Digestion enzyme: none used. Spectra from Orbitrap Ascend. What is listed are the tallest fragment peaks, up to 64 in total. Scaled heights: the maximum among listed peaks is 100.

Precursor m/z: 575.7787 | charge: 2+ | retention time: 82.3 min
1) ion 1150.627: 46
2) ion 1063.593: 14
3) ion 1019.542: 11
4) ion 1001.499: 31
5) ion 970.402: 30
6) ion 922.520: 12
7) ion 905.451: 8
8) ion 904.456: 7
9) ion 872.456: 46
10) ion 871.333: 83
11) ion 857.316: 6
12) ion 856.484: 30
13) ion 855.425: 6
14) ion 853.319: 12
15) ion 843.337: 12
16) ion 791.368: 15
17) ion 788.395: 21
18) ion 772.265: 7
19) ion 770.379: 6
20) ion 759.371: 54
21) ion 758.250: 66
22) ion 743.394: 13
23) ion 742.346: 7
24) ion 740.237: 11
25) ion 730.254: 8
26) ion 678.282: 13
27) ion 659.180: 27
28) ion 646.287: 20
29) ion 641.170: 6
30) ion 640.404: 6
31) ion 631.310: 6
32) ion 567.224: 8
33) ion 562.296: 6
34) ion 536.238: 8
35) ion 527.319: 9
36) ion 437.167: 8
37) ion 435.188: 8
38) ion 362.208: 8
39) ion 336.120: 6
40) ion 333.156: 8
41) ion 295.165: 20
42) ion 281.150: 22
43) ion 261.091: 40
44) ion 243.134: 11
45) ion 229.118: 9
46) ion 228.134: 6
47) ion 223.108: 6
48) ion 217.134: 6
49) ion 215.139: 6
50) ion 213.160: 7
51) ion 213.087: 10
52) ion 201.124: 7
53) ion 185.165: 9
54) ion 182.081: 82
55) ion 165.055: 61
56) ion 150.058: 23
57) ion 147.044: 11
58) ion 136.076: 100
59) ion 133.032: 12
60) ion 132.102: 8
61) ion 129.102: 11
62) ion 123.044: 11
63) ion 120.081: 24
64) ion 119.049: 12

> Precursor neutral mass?
M = (m/z − 1.00728) × 2 = 1149.543 Da.

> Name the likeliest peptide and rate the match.
KEMEQLLEM [very high, 99%]

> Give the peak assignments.
759.371 [b6+], 872.456 [b7+], 261.091 [y2-H2O+], 1001.499 [b8+], 150.058 [y1+], 646.287 [b5+], 742.346 [b6-NH3+], 855.425 [b7-NH3+]